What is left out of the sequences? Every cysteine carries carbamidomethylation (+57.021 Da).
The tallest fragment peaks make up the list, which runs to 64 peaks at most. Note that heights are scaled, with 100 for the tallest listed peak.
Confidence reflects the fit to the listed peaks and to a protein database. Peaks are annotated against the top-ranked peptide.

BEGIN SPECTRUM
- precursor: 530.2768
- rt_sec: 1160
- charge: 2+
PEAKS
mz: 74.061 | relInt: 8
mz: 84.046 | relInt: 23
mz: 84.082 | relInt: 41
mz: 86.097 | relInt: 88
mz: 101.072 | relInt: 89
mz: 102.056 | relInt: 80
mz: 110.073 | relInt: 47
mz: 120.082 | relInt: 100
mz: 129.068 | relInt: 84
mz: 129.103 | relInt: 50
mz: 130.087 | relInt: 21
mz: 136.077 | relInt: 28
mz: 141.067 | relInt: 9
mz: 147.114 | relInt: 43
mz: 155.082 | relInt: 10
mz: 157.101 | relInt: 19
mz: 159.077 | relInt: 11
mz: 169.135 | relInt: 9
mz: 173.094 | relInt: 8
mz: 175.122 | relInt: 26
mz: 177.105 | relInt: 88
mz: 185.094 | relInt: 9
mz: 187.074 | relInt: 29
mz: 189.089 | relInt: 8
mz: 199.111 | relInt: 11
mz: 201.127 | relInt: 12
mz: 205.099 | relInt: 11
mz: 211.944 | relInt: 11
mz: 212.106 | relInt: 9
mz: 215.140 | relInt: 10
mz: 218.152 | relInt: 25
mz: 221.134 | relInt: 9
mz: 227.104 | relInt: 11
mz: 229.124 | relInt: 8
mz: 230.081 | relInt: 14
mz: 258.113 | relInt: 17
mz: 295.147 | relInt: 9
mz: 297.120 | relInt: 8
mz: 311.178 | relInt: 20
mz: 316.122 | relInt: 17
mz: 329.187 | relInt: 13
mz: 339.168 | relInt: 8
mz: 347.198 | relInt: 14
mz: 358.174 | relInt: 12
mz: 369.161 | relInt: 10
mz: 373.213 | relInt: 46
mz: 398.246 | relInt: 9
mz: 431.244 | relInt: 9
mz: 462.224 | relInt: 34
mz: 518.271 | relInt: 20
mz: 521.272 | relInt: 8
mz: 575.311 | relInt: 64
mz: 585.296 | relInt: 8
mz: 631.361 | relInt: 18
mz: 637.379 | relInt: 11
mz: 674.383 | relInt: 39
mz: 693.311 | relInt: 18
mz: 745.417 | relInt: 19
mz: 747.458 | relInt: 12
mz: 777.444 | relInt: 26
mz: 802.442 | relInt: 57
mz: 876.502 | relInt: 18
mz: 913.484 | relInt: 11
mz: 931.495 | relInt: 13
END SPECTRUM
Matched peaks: {"y(1) +K": 147.114, "y(2) +A": 218.152, "y(3) +E": 347.198, "y(4) +D": 462.224, "y(5) +L": 575.311, "y(6) +V": 674.383, "y(7) +A": 745.417, "y(7)++": 373.213, "y(8) +G": 802.442, "y(9) +E": 931.495, "b(2) +GA": 129.068, "b(3) +E": 258.113, "y(1)-H2O": 129.103, "y(1)-NH3": 130.087, "y(2)-NH3": 201.127, "y(3)-H2O": 329.187, "y(9)-H2O": 913.484, "b(4)-H2O": 297.120, "a(2)": 101.072, "precursor-H2O++": 521.272, "int EG-CO": 159.077, "int EG": 187.074, "immonium E-H2O": 84.046, "immonium K-NH3": 84.082, "immonium L/I": 86.097, "immonium E": 102.056}
Peptide: GAEGAVLDEAK
Est. probability: 99%
Mods: none
Formula: C44H74N12O18
Monoisotopic mass: 1058.5244 Da
Precursor mass error: +13.8 ppm
Matched intensity: 58%
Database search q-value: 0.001
Precursor neutral mass: 1058.539 Da
Specificity: one end was not made by the enzyme
Residues the ladder does not order: G1-A2

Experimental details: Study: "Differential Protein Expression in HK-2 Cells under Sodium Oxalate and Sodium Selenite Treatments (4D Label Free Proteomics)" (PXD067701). The sample material stems from Homo sapiens. Recorded for this sample: strain: HK-2; material: cells; treatment: sodium oxalate. The peptides result from digestion with trypsin. Instrument = Q Exactive; fragmentation = HCD.